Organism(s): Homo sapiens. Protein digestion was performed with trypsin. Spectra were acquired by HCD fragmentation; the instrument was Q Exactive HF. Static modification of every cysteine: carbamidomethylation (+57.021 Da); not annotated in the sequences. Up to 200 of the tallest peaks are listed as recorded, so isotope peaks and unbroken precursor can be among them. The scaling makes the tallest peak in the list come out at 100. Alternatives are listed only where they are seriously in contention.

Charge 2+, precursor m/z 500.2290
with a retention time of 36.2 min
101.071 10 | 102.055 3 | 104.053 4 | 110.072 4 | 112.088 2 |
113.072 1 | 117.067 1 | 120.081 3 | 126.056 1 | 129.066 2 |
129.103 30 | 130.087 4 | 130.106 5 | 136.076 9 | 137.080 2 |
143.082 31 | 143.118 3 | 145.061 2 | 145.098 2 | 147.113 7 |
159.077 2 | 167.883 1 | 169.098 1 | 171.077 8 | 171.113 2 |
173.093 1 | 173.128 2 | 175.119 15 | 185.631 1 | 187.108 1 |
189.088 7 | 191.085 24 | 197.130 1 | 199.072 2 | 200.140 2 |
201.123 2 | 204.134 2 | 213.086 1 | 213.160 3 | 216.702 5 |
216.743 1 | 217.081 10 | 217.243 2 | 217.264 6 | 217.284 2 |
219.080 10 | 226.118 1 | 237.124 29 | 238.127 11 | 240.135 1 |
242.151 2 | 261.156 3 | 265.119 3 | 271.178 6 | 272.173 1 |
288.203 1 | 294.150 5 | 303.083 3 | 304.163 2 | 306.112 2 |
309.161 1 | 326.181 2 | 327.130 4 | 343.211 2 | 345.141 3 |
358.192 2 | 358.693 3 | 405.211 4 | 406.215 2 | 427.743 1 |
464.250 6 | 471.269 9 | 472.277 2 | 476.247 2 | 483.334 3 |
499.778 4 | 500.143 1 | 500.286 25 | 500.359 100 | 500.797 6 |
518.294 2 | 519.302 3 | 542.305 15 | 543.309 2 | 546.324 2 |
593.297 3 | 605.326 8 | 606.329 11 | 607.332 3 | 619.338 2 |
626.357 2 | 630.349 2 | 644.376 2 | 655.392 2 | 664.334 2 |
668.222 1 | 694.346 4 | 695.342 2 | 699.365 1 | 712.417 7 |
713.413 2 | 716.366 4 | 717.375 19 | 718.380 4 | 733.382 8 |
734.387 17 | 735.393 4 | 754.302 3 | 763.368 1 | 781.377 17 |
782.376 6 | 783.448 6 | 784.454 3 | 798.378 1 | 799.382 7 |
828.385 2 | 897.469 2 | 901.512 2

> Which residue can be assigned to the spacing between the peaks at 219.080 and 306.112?
The residue mass of serine (S) is 87.032, which matches the gap of 87.032.

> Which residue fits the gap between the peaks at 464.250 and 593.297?
The interval measures 129.047 and matches glutamate (E), residue mass 129.043.

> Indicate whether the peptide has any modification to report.
Yes, it carries oxidation on M8.

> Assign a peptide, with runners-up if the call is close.
SMSTEGLM[+15.9949]K
How sure: secure

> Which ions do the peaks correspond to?
147.113 [y1], 294.150 [y2], 464.250 [y4], 593.297 [y5], 694.346 [y6], 781.377 [y7], 219.080 [b2], 306.112 [b3], 129.103 [y1-H2O], 130.087 [y1-NH3], 630.349 [y6-CH4SO], 717.375 [y7-CH4SO], 763.368 [y7-H2O], 191.085 [a2], 102.055 [immonium E], 104.053 [immonium M], 130.106 [y1-H2O 13C], 718.380 [y7-CH4SO 13C], 782.376 [y7 13C]

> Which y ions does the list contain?
y1, y2, y4, y5, y6 and y7.

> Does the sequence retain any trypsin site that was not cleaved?
None present.